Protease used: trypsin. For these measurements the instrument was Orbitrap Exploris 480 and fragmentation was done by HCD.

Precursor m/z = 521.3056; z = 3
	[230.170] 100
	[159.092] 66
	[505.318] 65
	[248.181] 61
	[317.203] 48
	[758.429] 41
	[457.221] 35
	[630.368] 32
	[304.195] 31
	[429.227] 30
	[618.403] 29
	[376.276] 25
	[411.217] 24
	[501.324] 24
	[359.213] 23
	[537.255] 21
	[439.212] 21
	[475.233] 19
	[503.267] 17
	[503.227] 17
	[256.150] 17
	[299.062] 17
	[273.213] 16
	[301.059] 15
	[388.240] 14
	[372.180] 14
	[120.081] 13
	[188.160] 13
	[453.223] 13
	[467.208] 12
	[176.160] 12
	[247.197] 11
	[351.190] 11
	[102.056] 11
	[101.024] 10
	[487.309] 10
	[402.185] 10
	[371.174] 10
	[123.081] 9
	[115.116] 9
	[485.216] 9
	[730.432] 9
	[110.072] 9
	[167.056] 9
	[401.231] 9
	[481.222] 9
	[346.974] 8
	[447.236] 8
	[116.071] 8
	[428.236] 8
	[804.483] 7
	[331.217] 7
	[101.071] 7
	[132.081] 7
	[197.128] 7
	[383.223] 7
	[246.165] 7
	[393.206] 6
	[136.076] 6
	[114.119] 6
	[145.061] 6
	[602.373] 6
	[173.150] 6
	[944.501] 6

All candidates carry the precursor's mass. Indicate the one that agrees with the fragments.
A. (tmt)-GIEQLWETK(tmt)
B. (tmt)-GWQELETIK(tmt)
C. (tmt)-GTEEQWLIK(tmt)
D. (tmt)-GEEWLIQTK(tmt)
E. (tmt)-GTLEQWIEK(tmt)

Best fit: E
Count of matched b and y ions: 1 for A, 1 for B, 2 for C, 1 for D and 9 for E.

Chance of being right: 0.99
Explained peaks:
imm. Q 101.071
imm. E 102.056
imm. W 159.092
whole tag 230.170
y1 376.276
b2 388.240
y2-H2O 487.309
b3 501.324
y2 505.318
a4 602.373
y3 618.403
b4 630.368
a5 730.432
b5 758.429
y4 804.483
b6 944.501